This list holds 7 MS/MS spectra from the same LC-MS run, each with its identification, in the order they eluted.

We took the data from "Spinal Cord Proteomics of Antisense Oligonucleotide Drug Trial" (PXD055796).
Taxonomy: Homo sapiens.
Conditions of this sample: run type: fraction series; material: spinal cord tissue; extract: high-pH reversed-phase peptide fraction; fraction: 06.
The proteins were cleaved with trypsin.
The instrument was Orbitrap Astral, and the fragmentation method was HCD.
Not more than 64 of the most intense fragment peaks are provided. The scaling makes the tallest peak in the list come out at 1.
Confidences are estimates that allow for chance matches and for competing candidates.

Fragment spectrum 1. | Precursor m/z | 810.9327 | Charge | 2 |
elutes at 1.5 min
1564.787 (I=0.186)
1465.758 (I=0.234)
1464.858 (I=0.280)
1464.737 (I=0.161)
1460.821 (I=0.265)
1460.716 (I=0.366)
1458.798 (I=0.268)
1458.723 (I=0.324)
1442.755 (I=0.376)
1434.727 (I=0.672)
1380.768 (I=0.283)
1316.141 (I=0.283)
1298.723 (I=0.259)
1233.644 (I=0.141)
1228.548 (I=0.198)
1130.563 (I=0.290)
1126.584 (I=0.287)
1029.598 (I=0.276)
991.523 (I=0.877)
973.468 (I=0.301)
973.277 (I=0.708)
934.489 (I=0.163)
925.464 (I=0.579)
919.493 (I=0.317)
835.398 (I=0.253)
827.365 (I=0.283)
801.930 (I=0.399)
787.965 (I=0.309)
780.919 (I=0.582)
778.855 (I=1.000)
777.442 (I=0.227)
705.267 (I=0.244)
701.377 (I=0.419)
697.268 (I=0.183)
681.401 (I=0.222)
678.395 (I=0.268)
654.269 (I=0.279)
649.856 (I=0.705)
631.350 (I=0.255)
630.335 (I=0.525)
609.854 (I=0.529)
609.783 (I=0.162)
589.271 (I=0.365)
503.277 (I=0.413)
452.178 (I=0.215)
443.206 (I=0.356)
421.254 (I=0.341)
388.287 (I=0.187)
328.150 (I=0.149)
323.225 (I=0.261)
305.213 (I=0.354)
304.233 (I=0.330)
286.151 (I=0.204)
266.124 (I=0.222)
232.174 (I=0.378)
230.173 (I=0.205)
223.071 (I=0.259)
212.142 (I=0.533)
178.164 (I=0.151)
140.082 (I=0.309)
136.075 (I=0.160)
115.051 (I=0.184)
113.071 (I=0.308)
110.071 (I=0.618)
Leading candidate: (+304.21)-MGHAHSGMGK(+304.21)
Match confidence: 85%
Runners-up: something unlisted (15%)
Modified residues: a TMTpro tag on the N-terminus and a TMTpro tag on K10
Calculated mass: 1619.8521 Da
Precursor error: -0.8 ppm
Protein: Synapsin-1 (SYN1, P17600)
Order taken from the database: M1-H3, H5-S6, G7-K10
Interpreted peaks: 110.071 = immonium H; 305.213 = intact tag; 630.335 = b3+; 678.395 = y4-H2O+; 701.377 = b4+; 801.930 = prec-H2O++; 925.464 = b6+; 991.523 = y7+

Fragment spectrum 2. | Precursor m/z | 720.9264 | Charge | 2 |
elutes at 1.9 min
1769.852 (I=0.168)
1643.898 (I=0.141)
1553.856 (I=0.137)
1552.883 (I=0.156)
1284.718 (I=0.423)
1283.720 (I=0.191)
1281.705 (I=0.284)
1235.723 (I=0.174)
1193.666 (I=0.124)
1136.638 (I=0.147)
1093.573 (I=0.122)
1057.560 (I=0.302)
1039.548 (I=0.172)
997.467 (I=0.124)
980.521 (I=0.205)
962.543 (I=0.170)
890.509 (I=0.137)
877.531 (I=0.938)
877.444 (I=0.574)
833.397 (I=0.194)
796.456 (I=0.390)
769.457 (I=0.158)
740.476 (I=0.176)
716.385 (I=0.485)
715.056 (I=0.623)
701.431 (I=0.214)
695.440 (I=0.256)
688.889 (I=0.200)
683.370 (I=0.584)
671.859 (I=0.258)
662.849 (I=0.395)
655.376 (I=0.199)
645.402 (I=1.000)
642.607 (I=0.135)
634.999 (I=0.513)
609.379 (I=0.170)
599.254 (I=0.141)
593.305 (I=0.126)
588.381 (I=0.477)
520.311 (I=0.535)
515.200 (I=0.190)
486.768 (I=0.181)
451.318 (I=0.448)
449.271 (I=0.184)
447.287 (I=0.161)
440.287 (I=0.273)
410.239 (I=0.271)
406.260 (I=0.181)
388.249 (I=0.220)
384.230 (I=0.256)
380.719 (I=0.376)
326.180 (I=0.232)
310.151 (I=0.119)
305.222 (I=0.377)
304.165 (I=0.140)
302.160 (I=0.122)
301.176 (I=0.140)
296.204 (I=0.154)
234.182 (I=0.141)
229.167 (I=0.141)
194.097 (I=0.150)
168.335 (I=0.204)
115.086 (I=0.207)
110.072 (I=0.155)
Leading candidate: (+304.21)-TNYIGHK(+304.21)
Match confidence: 98%
Modified residues: a TMTpro tag on the N-terminus and a TMTpro tag on K7
Calculated mass: 1439.8382 Da
Precursor error: +0.0 ppm
Protein: Thrombospondin-1 (THBS1, P07996)
Order taken from the database: none
Interpreted peaks: 110.072 = immonium H; 406.260 = b1+; 451.318 = y1+; 486.768 = b6-H2O++; 520.311 = b2+; 588.381 = y2+; 645.402 = y3+; 655.376 = a3+; 683.370 = b3+; 740.476 = y4-H2O+; 796.456 = b4+

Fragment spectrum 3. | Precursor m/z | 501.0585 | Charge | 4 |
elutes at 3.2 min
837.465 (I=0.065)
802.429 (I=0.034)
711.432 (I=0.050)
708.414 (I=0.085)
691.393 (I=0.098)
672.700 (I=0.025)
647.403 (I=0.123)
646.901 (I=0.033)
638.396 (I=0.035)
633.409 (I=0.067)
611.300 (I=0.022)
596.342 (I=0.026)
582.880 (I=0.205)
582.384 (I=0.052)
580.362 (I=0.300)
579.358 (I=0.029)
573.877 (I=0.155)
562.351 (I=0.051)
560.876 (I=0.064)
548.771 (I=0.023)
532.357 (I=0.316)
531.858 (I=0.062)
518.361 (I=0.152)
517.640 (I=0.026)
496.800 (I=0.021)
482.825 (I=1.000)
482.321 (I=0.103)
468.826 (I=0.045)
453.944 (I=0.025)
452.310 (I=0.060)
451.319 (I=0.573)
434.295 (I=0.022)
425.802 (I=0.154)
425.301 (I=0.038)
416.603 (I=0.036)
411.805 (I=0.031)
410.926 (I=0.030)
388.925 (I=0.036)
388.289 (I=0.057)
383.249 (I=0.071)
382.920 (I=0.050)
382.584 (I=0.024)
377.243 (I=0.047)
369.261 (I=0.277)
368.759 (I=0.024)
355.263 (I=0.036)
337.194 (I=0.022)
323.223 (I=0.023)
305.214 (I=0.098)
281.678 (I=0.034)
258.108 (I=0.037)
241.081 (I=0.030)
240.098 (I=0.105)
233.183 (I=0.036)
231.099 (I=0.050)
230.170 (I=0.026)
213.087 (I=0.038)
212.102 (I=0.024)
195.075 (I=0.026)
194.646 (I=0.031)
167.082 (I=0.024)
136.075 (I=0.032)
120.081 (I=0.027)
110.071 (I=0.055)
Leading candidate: (+304.21)-K(+304.21)LNVTEQEK(+304.21)
Match confidence: 99%
Modified residues: a TMTpro tag on the N-terminus, a TMTpro tag on K1 and a TMTpro tag on K9
Calculated mass: 2000.2088 Da
Precursor error: -1.9 ppm
Protein: Alpha-enolase (ENO1, P06733)
Order taken from the database: none
Interpreted peaks: 213.087 = int(TE-H2O); 231.099 = int(TE); 240.098 = int(EQ-H2O); 258.108 = int(EQ); 281.678 = y2-H2O++; 305.214 = intact tag; 369.261 = b1++; 425.802 = b2++; 434.295 = y1-NH3+; 451.319 = y1+; 482.825 = b3++; 496.800 = prec-NH3++++; 532.357 = b4++; 562.351 = y2-H2O+; 573.877 = b5-H2O++; 580.362 = y2+; 582.880 = b5++; 638.396 = b6-H2O++; 647.403 = b6++; 691.393 = y3-NH3+; 708.414 = y3+; 711.432 = b7++; 837.465 = y4+

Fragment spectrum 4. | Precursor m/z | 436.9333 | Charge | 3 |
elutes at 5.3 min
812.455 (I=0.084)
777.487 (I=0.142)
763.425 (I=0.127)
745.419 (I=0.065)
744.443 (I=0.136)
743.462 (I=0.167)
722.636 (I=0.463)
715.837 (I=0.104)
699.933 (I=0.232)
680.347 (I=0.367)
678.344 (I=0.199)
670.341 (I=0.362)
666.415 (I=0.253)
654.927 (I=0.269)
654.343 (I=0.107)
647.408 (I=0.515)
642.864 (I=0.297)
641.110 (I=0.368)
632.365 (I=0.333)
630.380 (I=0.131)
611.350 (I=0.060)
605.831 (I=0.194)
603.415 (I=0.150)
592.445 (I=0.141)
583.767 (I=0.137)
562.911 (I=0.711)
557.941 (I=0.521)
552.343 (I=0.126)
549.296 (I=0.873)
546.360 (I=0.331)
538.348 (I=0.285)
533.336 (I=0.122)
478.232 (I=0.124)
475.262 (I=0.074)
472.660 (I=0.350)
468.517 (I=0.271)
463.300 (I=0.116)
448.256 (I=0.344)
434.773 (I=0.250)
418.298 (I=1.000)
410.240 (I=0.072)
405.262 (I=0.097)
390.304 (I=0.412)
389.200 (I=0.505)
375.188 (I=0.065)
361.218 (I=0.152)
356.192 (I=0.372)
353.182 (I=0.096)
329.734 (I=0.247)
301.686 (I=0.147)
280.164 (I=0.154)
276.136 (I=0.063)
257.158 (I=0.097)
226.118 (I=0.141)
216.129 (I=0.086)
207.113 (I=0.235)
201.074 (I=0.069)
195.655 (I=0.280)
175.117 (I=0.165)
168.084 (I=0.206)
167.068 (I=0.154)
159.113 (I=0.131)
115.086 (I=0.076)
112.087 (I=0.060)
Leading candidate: (+304.21)-IQTLTSSVR
Match confidence: 98%
Modified residues: a TMTpro tag on the N-terminus
Calculated mass: 1307.7734 Da
Precursor error: +3.6 ppm
Protein: NADPH--cytochrome P450 reductase (POR, P16435)
Order taken from the database: S7-V8
Interpreted peaks: 112.087 = immonium R-NH3; 175.117 = y1+; 257.158 = y2-NH3+; 361.218 = y3+; 375.188 = int(TSSV); 389.200 = int(LTSS); 390.304 = a1+; 418.298 = b1+; 448.256 = y4+; 546.360 = b2+; 549.296 = y5+; 630.380 = b3-NH3+; 647.408 = b3+; 743.462 = b4-NH3+; 745.419 = y7-H2O+; 763.425 = y7+

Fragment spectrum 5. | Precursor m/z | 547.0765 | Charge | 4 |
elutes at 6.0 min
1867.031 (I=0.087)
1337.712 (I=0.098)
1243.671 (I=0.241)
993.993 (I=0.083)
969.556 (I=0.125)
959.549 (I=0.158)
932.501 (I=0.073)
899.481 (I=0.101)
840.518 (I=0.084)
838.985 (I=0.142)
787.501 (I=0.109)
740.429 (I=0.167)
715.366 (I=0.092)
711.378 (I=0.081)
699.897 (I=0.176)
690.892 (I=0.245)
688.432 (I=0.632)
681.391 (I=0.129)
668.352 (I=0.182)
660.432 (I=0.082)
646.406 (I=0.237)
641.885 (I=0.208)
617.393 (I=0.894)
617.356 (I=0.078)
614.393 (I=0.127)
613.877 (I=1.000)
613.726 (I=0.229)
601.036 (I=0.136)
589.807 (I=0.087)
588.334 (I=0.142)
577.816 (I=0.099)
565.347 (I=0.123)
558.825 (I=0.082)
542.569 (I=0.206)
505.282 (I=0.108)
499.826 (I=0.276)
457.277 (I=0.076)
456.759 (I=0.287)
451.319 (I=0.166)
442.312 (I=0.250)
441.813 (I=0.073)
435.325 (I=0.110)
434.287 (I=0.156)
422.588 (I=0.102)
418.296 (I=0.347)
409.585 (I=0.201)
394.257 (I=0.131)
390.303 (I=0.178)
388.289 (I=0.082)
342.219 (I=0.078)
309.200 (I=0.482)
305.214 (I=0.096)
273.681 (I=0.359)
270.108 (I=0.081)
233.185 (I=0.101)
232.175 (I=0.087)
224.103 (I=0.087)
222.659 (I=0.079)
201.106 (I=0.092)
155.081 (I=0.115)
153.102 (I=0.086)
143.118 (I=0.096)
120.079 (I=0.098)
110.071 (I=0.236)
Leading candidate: (+304.21)-LQAAVDGPMDK(+304.21)K(+304.21)
Match confidence: 99%
Modified residues: a TMTpro tag on the N-terminus, a TMTpro tag on K11 and a TMTpro tag on K12
Calculated mass: 2184.2758 Da
Precursor error: +0.5 ppm
Protein: B-cell receptor-associated protein 31 (BCAP31, P51572)
Order taken from the database: Q2-A3, D6-G7
Interpreted peaks: 155.081 = int(GP); 270.108 = int(DGP); 305.214 = intact tag; 390.303 = a1+; 409.585 = y5+++; 418.296 = b1+; 434.287 = y1-NH3+; 442.312 = y2++; 451.319 = y1+; 499.826 = y3++; 542.569 = prec-H2O++++; 565.347 = y4++; 613.877 = y5++; 617.393 = b3+; 660.432 = a4+; 688.432 = b4+; 690.892 = y7-H2O++; 699.897 = y7++; 740.429 = y8-H2O++; 787.501 = b5+; 959.549 = b7+

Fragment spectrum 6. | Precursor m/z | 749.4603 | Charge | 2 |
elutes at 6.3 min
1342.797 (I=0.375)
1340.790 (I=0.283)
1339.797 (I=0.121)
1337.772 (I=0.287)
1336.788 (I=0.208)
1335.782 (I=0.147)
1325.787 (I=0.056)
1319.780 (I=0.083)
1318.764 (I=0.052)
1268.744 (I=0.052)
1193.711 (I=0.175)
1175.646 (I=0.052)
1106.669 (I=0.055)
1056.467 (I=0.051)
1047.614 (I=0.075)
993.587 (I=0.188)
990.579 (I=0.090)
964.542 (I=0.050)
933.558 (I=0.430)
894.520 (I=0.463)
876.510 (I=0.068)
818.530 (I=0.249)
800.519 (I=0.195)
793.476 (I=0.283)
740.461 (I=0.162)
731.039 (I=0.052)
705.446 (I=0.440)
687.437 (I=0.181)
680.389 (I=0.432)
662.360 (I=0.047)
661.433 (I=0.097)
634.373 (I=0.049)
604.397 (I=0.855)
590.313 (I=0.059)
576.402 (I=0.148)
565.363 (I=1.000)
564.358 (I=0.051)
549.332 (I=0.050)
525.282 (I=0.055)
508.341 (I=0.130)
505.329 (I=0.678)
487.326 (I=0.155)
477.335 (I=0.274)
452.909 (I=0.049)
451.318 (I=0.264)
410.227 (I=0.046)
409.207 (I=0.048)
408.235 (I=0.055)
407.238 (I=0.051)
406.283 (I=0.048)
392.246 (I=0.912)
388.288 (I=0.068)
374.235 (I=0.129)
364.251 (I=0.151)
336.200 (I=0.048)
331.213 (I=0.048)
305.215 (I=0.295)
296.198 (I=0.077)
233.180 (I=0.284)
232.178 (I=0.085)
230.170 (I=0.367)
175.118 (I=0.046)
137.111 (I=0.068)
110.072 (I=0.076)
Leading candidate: (+304.21)-SIVTLDGGK(+304.21)
Match confidence: 99%
Modified residues: a TMTpro tag on the N-terminus and a TMTpro tag on K9
Calculated mass: 1496.9059 Da
Precursor error: +0.1 ppm
Protein: Fatty acid-binding protein, heart (FABP3, P05413)
Order taken from the database: none
Interpreted peaks: 305.215 = intact tag; 364.251 = a1+; 392.246 = b1+; 451.318 = y1+; 477.335 = a2+; 505.329 = b2+; 508.341 = y2+; 565.363 = y3+; 576.402 = a3+; 604.397 = b3+; 680.389 = y4+; 687.437 = b4-H2O+; 705.446 = b4+; 740.461 = prec-H2O++; 793.476 = y5+; 800.519 = b5-H2O+; 818.530 = b5+; 876.510 = y6-H2O+; 894.520 = y6+; 933.558 = b6+; 990.579 = b7+; 993.587 = y7+; 1106.669 = y8+

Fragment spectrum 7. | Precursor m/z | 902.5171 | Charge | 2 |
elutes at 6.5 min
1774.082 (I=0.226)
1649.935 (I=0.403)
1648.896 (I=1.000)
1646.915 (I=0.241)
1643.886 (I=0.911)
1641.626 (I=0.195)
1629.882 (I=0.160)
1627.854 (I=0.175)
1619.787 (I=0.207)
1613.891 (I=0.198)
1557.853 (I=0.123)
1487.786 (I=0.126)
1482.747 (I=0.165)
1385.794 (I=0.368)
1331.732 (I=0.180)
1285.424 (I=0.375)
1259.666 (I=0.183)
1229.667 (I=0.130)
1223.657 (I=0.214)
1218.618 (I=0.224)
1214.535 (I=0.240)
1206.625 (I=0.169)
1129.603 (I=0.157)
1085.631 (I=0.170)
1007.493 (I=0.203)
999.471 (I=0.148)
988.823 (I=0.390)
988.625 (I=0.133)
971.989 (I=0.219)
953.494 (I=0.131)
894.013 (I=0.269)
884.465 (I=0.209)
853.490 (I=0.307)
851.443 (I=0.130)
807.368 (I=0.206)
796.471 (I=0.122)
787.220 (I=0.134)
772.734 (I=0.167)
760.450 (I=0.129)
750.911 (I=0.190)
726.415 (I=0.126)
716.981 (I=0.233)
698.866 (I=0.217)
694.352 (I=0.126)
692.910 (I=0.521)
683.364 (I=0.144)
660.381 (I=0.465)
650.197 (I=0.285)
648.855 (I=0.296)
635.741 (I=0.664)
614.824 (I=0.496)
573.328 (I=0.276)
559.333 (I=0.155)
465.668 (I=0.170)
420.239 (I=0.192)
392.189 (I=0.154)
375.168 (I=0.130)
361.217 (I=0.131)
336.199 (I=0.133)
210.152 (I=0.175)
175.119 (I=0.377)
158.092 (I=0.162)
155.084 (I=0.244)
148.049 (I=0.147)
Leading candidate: (+304.21)-DK(+304.21)YEWLVSR
Match confidence: 90%
Modified residues: a TMTpro tag on the N-terminus and a TMTpro tag on K2
Calculated mass: 1803.0176 Da
Precursor error: +1.1 ppm
Protein: Rho GTPase-activating protein 35 (ARHGAP35, Q9NRY4)
Order taken from the database: K2-E4, W5-L6, V7-S8
Interpreted peaks: 158.092 = y1-NH3+; 175.119 = y1+; 361.217 = y3+; 420.239 = b1+; 660.381 = y5+; 692.910 = y8++; 894.013 = prec-NH3++; 1629.882 = b8+